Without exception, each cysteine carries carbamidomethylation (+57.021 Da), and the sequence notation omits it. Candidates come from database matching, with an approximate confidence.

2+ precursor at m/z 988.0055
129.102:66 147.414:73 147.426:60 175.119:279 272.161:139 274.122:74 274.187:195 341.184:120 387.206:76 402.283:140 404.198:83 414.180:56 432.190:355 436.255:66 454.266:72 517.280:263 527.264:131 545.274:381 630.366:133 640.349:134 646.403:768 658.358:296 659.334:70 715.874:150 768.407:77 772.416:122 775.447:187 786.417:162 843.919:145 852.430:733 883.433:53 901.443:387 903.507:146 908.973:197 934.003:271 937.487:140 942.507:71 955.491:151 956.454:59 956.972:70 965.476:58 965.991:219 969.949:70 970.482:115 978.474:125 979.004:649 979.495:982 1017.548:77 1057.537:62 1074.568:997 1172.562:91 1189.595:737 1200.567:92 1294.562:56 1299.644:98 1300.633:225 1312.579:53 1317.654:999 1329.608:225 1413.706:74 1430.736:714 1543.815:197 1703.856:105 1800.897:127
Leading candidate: TGICLLQDGNQEPFKVR
Reliability: very strong, 99%
Modified residues: only the fixed ones
Cleavages seen: 15 of 16
Identified fragments:
y1	175.12
b3	272.16
internal IC	274.12
y2	274.19
internal ICL	387.21
y3	402.28
a4	404.20
b4-H2O	414.18
b4	432.19
a5	517.28
b5-H2O	527.26
b5	545.27
a6	630.37
b6-H2O	640.35
y5	646.40
b6	658.36
y11++	659.33
y12++	715.87
b7-H2O	768.41
y13++	772.42
y6	775.45
b7	786.42
y14-NH3++	843.92
y14++	852.43
b8-H2O	883.43
b8	901.44
y7	903.51
y15++	908.97
y16++	937.49
prec-H2O++	979.00
prec-NH3++	979.50
y8	1017.55
y9-NH3	1057.54
y9	1074.57
y10-NH3	1172.56
y10	1189.60
b11	1200.57
y11-H2O	1299.64
y11-NH3	1300.63
b12-NH3	1312.58
y11	1317.65
b12	1329.61
y12-NH3	1413.71
y12	1430.74
y13	1543.82
y14	1703.86
b16	1800.90

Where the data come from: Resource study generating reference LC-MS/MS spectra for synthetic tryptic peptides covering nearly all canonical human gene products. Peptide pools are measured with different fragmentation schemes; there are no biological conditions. Sample details: run type: standard. For these spectra the fragmentation method was HCD. Source: synthetic peptides.